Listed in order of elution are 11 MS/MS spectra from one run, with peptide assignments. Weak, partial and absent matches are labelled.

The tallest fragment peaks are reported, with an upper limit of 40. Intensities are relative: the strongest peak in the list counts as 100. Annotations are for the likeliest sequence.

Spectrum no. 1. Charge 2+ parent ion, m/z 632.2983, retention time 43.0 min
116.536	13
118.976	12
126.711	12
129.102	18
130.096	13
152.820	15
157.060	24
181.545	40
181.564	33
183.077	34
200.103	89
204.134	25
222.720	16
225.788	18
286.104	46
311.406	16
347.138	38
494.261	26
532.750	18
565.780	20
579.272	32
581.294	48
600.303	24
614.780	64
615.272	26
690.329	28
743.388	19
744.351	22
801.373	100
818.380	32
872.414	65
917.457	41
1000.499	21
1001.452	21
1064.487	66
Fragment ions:
y1-18	129.10
b2-17	183.08
b2	200.10
b3	347.14
y8^2+	532.75
y5	690.33
y6	818.38
y7	917.46
y8-64	1000.50
y8	1064.49
Best hit: AQM[Oxidation]VQEDLE[Carbamidomethyl]K
Estimated probability: 10%
Alternative assignments: AQM[Oxidation]VQE[Carbamidomethyl]DLEK - 10%; AQM[Oxidation]VQEDLEK[Carbamidomethyl] - 10%; AQM[Oxidation]VQED[Carbamidomethyl]LEK - 10%; other - 60%
Too few site-determining ions to place the modification firmly.

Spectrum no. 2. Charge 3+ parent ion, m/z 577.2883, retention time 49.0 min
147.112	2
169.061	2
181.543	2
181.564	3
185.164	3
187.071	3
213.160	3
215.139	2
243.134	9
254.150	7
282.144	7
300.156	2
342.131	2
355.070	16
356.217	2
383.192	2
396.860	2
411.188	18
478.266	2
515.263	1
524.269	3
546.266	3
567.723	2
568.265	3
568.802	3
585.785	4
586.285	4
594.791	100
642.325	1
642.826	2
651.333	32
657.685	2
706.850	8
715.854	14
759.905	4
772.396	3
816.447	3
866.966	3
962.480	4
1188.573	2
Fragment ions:
y1	147.11
b2-18	169.06
b2	187.07
internal LE-28	215.14
internal LE	243.13
b3-18	282.14
b3	300.16
internal PED	342.13
internal LEL	356.22
b4-18	411.19
y12^3+	515.26
b5-18	524.27
y8^2+	546.27
y9-18^2+	585.79
y9-18^2+ 13C	586.29
y9^2+	594.79
y10-18^2+	642.33
y10-17^2+	642.83
y10^2+	651.33
y11-18^2+	706.85
y11^2+	715.85
y12^2+	772.40
y7	962.48
y9	1188.57
Best hit: EGLELPEDEEEKK[Carbamidomethyl]K
Estimated probability: 20%
Alternative assignments: EGLELPEDEEEK[Carbamidomethyl]KK - 20%; EGLELPEDEE[Carbamidomethyl]EKKK - 10%; EGLELPEDEEE[Carbamidomethyl]KKK - 10%; other - 40%
Too few site-determining ions to place the modification firmly.

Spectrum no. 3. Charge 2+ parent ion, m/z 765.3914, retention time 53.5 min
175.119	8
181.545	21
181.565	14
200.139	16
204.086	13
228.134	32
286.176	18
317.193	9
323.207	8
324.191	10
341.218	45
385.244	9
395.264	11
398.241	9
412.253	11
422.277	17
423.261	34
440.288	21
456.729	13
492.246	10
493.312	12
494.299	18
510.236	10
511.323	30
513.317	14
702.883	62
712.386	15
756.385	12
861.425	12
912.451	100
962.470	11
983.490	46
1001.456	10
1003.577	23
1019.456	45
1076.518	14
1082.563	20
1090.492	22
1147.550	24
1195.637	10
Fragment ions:
a2	200.14
b2	228.13
b3-18	323.21
b3-17	324.19
b3	341.22
b4-18	422.28
b4-17	423.26
b4	440.29
b5-18	493.31
b5-17	494.30
y11^2+	510.24
b5	511.32
precursor-18^2+	756.39
y11	1019.46
y12	1090.49
Best hit: QVLVAP[Oxidation]GNAGTAC[Carbamidomethyl]AGK
Estimated probability: 35%
Alternative assignments: other - 65%

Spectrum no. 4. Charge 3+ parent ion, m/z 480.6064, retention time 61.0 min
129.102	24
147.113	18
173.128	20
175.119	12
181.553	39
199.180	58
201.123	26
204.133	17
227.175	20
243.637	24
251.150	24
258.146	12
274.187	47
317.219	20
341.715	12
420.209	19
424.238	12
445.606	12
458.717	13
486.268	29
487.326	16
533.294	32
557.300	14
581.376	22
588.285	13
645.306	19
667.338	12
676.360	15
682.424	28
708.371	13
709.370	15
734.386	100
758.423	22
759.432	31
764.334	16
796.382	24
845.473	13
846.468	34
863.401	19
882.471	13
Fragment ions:
y1-18	129.10
y1	147.11
y6^2+	341.72
y5	581.38
b4	588.29
b5	645.31
y6	682.42
Best hit: C[Carbamidomethyl]K[Carbamidomethyl]ELGITALHIK
Estimated probability: 20%
Alternative assignments: [Carbamidomethyl]-C[Carbamidomethyl]KELGITALHIK - 10%; C[Carbamidomethyl]KE[Carbamidomethyl]LGITALHIK - 5%; other - 65%
Too few site-determining ions to place the modification firmly.

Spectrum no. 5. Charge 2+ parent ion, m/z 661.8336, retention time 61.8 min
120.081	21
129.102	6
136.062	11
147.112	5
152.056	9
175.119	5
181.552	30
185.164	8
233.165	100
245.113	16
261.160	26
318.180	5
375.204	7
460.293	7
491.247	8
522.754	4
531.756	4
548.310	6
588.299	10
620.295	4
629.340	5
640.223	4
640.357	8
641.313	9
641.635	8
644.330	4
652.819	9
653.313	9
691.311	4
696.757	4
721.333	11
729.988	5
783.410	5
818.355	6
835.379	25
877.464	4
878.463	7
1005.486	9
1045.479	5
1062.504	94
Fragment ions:
imm F	120.08
y1-18	129.10
y1	147.11
a2	233.17
b2	261.16
b3	318.18
b4	375.20
y4	491.25
y10-18^2+	522.75
y10^2+	531.76
y11^2+	588.30
y5	620.30
precursor-18^2+	652.82
precursor-17^2+	653.31
y6	721.33
y7-17	818.36
y7	835.38
y9	1005.49
y10-17	1045.48
y10	1062.50
Best hit: FIGGLNTETNEK
Estimated probability: 99%

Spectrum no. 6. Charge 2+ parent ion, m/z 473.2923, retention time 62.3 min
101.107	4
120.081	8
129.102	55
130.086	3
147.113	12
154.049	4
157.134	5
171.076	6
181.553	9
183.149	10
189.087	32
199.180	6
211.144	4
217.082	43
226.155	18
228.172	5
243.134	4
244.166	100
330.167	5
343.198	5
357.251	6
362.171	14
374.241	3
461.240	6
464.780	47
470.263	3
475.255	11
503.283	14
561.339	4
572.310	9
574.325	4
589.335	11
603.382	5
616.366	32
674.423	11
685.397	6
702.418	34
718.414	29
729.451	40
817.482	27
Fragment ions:
a1	101.11
imm F	120.08
y1-18	129.10
y1-17	130.09
y1	147.11
b2-17	211.14
y2-18	226.16
b2	228.17
y2	244.17
b3	343.20
y3	357.25
internal VDF	362.17
internal VDFV	461.24
precursor-17^2+	464.78
internal DFVI	475.26
a5	561.34
b5-17	572.31
b5	589.34
y5	603.38
a6	674.42
b6-17	685.40
b6	702.42
y6	718.41
y7	817.48
Best hit: KVDFVIPK
Estimated probability: 99%

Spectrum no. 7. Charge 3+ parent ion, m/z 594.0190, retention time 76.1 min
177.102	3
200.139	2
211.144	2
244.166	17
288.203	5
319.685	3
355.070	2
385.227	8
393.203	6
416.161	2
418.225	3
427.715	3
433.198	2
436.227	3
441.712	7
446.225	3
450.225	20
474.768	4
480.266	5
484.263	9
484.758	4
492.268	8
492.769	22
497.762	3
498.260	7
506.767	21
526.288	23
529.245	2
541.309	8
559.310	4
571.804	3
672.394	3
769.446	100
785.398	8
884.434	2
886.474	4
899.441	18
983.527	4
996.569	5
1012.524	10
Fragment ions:
a2	200.14
y8^2+	480.27
Best hit: [Carbamidomethyl]-VAIVKPGVPM[Oxidation]EIVLNK
Estimated probability: 35%
Alternative assignments: other - 65%

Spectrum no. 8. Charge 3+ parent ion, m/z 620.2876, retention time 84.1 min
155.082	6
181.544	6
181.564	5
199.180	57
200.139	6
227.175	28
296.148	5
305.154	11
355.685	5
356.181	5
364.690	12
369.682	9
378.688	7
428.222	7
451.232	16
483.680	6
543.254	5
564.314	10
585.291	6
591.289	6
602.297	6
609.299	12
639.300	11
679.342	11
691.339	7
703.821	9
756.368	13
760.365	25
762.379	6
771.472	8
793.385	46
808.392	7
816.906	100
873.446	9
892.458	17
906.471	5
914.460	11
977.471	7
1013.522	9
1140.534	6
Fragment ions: no assignments
Best hit: no peptide assigned

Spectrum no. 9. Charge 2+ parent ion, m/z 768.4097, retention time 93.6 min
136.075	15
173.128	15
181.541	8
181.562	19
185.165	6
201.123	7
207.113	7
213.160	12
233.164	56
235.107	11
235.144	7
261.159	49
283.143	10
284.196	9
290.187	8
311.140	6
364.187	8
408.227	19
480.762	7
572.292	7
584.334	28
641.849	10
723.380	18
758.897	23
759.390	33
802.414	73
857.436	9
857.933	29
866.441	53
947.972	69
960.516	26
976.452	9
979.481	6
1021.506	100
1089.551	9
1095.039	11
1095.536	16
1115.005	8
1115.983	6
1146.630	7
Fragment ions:
a2	185.17
b2	213.16
b3	284.20
precursor-18^2+	759.39
b7	802.41
b9	1089.55
Best hit: VLAM[Dioxidation]RQAWTKSGR
Estimated probability: 35%
Alternative assignments: other - 65%

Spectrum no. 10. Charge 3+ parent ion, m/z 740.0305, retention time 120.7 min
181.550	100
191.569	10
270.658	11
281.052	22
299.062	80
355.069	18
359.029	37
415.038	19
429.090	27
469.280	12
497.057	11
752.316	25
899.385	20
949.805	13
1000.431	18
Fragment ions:
b4	469.28
y6	752.32
y7	899.39
y8	1000.43
Best hit: ILQNIQVFDFTFSP[Oxidation]EEM[Oxidation]K
Estimated probability: 35%
Alternative assignments: other - 65%

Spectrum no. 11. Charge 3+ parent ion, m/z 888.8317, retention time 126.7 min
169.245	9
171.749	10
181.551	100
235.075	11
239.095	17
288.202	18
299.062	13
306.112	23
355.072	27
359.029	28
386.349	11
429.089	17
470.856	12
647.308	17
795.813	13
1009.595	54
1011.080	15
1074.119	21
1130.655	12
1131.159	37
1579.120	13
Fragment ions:
b2	235.08
y2	288.20
b3	306.11
b6	647.31
y18^2+	1009.60
y19^2+	1074.12
y20^2+	1130.66
Best hit: AM[Dioxidation]AVLEPLQVVITNFPAPKPLDIR
Estimated probability: 40%
Alternative assignments: other - 60%

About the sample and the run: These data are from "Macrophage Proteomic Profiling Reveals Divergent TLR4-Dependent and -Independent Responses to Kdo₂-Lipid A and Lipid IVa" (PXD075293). The sample material stems from Mus musculus. The sample: strain: immortalized bone-marrow-derived macrophages (iBMDM); material: cells; genotype: wild type; treatment: Pam3CSK4 priming then transfected Kdo2-lipid A (double stimulation); time: 6 h priming then 24 h transfection. Proteins were digested with trypsin. Precursors were fragmented using HCD; instrument: LTQ Orbitrap Elite.